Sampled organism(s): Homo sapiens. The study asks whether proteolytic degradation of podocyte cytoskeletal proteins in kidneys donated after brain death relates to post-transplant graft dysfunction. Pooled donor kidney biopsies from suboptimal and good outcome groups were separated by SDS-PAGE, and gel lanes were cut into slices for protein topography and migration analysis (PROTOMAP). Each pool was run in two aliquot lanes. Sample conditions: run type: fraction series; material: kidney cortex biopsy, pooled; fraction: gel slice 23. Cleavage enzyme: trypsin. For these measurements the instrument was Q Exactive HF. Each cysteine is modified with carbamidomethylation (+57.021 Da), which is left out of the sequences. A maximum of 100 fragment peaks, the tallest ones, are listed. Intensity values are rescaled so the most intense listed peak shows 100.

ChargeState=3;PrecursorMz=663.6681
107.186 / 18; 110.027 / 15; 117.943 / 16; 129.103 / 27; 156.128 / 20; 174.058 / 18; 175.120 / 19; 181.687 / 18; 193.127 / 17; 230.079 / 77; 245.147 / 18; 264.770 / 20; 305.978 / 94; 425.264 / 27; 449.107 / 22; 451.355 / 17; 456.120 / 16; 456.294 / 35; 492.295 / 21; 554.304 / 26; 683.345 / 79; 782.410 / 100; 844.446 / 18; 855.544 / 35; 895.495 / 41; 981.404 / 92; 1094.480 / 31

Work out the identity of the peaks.
175.12 = y1; 425.26 = y3; 554.30 = y4; 683.35 = y5; 782.41 = y6; 895.50 = y7; 174.06 = b1; 981.40 = b8; 1094.48 = b9

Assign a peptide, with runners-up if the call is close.
[Acetyl]-MNVDHEVNLLVEEIHR
Estimated confidence: very high, 99%
Competing matches: none

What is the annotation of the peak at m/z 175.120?
The ion y1 accounts for m/z 175.120: the last residue (R), charge 1+.

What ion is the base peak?
At m/z 782.410 the ion is y6, which denotes the last 6 residues (VEEIHR), charge 1+.